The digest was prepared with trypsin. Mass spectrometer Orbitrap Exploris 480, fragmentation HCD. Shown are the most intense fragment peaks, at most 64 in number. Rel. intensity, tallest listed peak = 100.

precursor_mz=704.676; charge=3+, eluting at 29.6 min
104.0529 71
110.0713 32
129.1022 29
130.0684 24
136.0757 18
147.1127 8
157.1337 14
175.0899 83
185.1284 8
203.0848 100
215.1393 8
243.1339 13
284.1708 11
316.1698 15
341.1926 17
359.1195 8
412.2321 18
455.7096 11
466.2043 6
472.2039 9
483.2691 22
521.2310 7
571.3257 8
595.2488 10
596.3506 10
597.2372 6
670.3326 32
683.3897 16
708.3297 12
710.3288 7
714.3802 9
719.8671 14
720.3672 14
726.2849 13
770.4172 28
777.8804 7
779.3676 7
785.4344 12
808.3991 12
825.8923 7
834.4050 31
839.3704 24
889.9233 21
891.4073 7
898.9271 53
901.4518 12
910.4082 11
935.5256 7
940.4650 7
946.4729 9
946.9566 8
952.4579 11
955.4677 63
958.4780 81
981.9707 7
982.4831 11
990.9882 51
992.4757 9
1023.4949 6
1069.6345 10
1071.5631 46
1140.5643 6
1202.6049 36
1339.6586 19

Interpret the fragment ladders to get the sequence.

Converting the precursor at m/z 704.676 (3+) to neutral mass gives 2111.006 Da.

y ladder from the C-terminus, baseline water + proton = 19.018:
y1 147.1127: +128.0949 = K
y2 284.1708: +137.0581 = H
y3 341.1926: +57.0218 = G
y4 412.2321: +71.0395 = A
y5 483.2691: +71.0370 = A
y6 596.3506: +113.0815 = L/I
y7 683.3897: +87.0391 = S
y8 770.4172: +87.0275 = S
y9 901.4518: +131.0346 = M
y10 958.4780: +57.0262 = G
y11 1071.5631: +113.0851 = L/I
y12 1202.6049: +131.0418 = M
y13 1339.6586: +137.0537 = H
Step from the last y ion to MH+: 772.35 = unidentified residues

The b series goes from the N-terminus, and its starting value is a proton (1.007):
b2 203.0848: +202.0775 = a gap that fits A + M, or C + V, or D + S, or T + T (order open)
b3 316.1698: +113.0850 = L/I
b 910.4082: +594.2384 = unidentified residues

Joining the ladders at b 316.1698 and y 1339.6586: 457.19 = unidentified residues

Partial sequence: [202.0775]L[457.19]HMLGMSSLAAGHK. Each L may be isoleucine.

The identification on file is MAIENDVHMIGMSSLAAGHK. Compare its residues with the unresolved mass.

202.0775: MA, 202.078 by calculation
457.19: ENDV, 457.181 by calculation
Peptide mass: 2110.996 Da (calculated).

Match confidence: 0.99
Annotated peaks:
104.0529	Imm-M
110.0713	Imm-H
129.1022	y1-18
147.1127	y1
157.1337	int. AI-28
175.0899	a2
185.1284	int. AI
203.0848	b2
215.1393	int. IE-28
243.1339	int. IE
284.1708	y2
316.1698	b3
341.1926	y3
359.1195	int. END
412.2321	y4
455.7096	b8(2+)
466.2043	int. NDVH
472.2039	int. IEND
483.2691	y5
521.2310	b9(2+)
596.3506	y6
670.3326	y13(2+)
683.3897	y7
719.8671	y14(2+)
720.3672	y14(2+) 13C
770.4172	y8
825.8923	y16-17(2+)
834.4050	y16(2+)
889.9233	y17-18(2+)
898.9271	y17(2+)
901.4518	y9
910.4082	b8
940.4650	y10-18
946.4729	y18-18(2+)
946.9566	y18-17(2+)
955.4677	y18(2+)
958.4780	y10
981.9707	y19-18(2+)
982.4831	y19-17(2+)
990.9882	y19(2+)
1071.5631	y11
1202.6049	y12
1339.6586	y13